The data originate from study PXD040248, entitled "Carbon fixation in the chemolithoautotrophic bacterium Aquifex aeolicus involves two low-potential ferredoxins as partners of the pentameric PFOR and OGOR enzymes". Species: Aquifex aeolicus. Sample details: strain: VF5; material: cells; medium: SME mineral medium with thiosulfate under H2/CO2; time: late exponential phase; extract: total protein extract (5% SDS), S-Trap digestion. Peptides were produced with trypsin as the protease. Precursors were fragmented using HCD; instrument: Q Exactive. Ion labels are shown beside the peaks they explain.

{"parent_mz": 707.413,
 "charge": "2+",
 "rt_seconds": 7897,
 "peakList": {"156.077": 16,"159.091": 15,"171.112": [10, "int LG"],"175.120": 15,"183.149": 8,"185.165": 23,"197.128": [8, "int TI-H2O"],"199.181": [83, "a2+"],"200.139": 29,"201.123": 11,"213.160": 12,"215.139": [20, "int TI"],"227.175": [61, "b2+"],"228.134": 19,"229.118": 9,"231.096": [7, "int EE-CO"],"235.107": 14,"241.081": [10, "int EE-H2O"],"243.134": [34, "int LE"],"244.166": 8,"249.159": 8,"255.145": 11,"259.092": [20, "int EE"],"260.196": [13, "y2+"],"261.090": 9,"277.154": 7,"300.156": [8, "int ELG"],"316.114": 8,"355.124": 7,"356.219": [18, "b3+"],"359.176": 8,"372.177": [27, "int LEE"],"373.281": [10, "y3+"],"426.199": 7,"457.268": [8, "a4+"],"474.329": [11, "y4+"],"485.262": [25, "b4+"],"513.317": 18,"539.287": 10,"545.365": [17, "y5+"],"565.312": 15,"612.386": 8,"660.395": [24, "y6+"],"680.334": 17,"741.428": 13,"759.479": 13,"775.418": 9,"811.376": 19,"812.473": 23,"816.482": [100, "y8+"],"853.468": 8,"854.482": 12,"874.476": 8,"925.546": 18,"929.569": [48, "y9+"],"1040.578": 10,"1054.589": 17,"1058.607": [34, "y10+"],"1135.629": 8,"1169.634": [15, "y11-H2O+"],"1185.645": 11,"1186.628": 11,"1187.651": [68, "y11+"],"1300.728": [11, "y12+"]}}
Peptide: ILEELGVDATILK (0.99)
Modifications: none
Formula: C64H112N14O21
Monoisotopic mass: 1412.8126 Da
Explained intensity: 58%
Bond coverage: 10 of 12
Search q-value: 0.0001
Source protein: UDP-glucose 6-dehydrogenase (nsd, O66443)
Taxon: Aquifex aeolicus
Measured neutral mass: 1412.811 Da
Stretches of unproven order: G6-V7, L12-K13
Looks chimeric with: NLMELAEVPQLR (2+, m/z 706.88): y1+ 175.120, b2+ 228.134, b3+ 359.176, y4+ 513.317, y5+ 612.386, y6+ 741.428, y8+ 925.546, y9+ 1054.589